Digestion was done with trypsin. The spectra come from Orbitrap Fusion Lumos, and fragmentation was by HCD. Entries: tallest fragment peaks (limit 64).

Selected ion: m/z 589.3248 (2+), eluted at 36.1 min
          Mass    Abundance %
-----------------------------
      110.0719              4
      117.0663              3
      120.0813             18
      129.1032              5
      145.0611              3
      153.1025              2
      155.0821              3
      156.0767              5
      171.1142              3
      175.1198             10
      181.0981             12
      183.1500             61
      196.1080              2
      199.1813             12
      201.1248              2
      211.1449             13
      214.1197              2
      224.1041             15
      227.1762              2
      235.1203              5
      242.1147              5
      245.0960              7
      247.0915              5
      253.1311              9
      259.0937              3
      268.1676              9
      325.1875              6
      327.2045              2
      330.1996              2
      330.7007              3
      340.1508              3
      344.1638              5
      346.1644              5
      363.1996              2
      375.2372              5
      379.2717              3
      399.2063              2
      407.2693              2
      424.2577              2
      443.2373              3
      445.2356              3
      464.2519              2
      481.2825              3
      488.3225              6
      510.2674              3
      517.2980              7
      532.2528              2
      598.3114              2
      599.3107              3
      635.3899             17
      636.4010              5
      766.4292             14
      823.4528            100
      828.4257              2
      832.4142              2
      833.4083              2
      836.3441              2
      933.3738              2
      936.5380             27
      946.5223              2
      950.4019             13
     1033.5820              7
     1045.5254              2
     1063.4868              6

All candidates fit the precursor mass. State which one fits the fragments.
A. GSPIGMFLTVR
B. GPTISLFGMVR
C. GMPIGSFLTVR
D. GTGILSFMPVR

Best fit: A

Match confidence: 99%
Labelled peaks: [(175.12, "y1"), (375.24, "y3"), (488.32, "y4"), (635.39, "y5"), (766.43, "y6"), (823.45, "y7"), (936.54, "y8"), (1033.58, "y9"), (517.30, "y9^2"), (145.06, "b2"), (242.11, "b3"), (224.10, "b3-H2O"), (117.07, "a2"), (214.12, "a3"), (171.11, "internal IG"), (183.15, "internal PI-CO"), (201.12, "internal TV"), (211.14, "internal PI"), (268.17, "internal PIG"), (399.21, "internal PIGM"), (120.08, "imm(F)")]